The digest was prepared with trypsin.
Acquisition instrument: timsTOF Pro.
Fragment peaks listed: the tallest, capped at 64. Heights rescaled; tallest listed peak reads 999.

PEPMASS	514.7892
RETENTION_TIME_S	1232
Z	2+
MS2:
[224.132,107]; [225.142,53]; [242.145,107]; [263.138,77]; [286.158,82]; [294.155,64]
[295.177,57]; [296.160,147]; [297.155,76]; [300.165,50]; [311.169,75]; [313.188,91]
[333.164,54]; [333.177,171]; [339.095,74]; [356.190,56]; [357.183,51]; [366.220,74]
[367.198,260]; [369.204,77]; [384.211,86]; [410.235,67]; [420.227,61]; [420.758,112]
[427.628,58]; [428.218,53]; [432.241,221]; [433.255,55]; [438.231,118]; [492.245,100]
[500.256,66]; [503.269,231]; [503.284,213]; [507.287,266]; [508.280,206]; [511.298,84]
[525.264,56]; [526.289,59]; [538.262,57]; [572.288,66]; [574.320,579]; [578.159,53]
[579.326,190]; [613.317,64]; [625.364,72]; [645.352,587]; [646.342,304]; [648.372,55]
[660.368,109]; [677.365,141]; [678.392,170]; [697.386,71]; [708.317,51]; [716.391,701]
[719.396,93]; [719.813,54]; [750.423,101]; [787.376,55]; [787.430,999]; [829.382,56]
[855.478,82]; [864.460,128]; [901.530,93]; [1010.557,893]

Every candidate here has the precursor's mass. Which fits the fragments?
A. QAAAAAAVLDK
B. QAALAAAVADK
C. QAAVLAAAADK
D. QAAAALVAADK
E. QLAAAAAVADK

Answer E: QLAAAAAVADK.

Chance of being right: 0.99
Fragment ions:
m/z 295.177: b3-H2O
m/z 296.160: b3-NH3
m/z 313.188: b3
m/z 333.177: y3
m/z 366.220: b4-H2O
m/z 367.198: b4-NH3
m/z 432.241: y4
m/z 438.231: b5-NH3
m/z 503.284: y5
m/z 508.280: b6-H2O
m/z 526.289: b6
m/z 574.320: y6
m/z 579.326: b7-H2O
m/z 645.352: y7
m/z 678.392: b8-H2O
m/z 716.391: y8
m/z 750.423: b9-NH3
m/z 787.430: y9
m/z 864.460: b10-H2O